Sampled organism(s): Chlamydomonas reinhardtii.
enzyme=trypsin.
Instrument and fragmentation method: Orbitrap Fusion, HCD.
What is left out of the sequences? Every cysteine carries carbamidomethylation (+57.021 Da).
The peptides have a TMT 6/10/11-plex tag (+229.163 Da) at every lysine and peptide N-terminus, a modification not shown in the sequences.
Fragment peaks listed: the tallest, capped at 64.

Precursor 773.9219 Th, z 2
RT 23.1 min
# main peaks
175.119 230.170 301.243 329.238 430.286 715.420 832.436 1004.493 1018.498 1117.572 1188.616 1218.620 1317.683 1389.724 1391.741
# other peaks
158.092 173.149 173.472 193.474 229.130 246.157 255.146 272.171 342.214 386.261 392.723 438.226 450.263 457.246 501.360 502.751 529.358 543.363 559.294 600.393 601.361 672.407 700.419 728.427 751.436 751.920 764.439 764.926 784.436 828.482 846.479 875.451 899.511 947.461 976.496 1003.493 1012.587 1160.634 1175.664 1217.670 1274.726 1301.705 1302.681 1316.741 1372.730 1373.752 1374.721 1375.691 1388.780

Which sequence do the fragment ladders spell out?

The precursor m/z of 773.9219 at charge 2+ translates to a neutral mass of 1545.829 Da.

y ions: C-terminus first, starting mass water plus a proton (19.018):
y1 175.119: +156.101 = R
y2 246.157: +71.038 = A
y ion 543.363: +297.206 = an unread stretch
y ion 672.407: +129.044 = E
y ion 832.436: +160.029 = C(+57.02)
y ion 947.461: +115.025 = D
y ion 1018.498: +71.037 = A
y ion 1218.620: +200.122 = a gap, perhaps L/I + S, or T + V
Subtract the last y ion from the whole peptide (MH+): 328.22 = V with the terminal +229.16

From a start of one proton (1.007), the b ions read from the N-terminal end:
b1 329.238: +328.231 = V with the terminal +229.16
b2 430.286: +101.048 = T
b3 529.358: +99.072 = V
b4 600.393: +71.035 = A
b5 715.420: +115.027 = D
b6 875.451: +160.031 = C(+57.02)
b7 1004.493: +129.042 = E
b8 1117.572: +113.079 = L/I
b9 1188.616: +71.044 = A
b10 1301.705: +113.089 = L/I
b11 1372.730: +71.025 = A
Gap between the last b ion and the whole peptide (MH+, less water): 156.10 = R

So the match is VTVADCELAIAR, and its mass works out to 1545.839 Da. The masses do not tell L from I, so that choice is not read from the ladders.

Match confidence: 0.90
Fragment annotation: y1-NH3 (158.092); y1 (175.119); y2-NH3 (229.130); whole tag (230.170); y2 (246.157); a1 (301.243); b1 (329.238); y3-NH3 (342.214); b2 (430.286); a3 (501.360); b3 (529.358); y5 (543.363); y10++ (559.294); b4 (600.393); y6 (672.407); b5 (715.420); precursor-H2O++ (764.926); y7 (832.436); b6 (875.451); y8 (947.461); a7 (976.496); b7 (1004.493); y9 (1018.498); b8 (1117.572); b9 (1188.616); y11 (1218.620); b10 (1301.705); b11 (1372.730)